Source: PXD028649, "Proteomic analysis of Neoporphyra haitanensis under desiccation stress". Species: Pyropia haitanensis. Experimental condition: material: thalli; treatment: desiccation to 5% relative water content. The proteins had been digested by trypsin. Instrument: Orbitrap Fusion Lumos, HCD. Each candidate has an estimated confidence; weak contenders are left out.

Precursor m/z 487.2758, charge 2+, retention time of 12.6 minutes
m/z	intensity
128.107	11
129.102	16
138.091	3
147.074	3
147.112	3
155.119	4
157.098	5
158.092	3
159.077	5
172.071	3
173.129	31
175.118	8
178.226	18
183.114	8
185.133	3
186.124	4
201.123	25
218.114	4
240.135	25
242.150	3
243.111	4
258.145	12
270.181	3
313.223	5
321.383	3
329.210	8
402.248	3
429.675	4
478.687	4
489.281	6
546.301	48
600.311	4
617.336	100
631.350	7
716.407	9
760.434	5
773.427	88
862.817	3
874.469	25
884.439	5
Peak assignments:
y_6: 617.336
y_8: 773.427
y_5: 546.301
a_2: 173.129
b_3-H2O: 240.135
b_2: 201.123
y_9: 874.469
internal GV-CO: 129.102
b_3: 258.145
y_7: 716.407
y_1: 175.118
b_2-H2O: 183.114
y_4: 489.281
internal TG: 159.077
internal GV: 157.098
y_6-NH3: 600.311
y_3: 402.248
y_1-NH3: 158.092
Candidate peptides:
  VTGVAGSLNR (0.99)
Modifications: none | Elemental formula: C40H72N14O14 | Intensity explained: 80% | Bond coverage: 8 of 9 | From protein: Uncharacterized protein (I4F81_006554, A0ACC3C2J1) | Neutral mass: 972.537 Da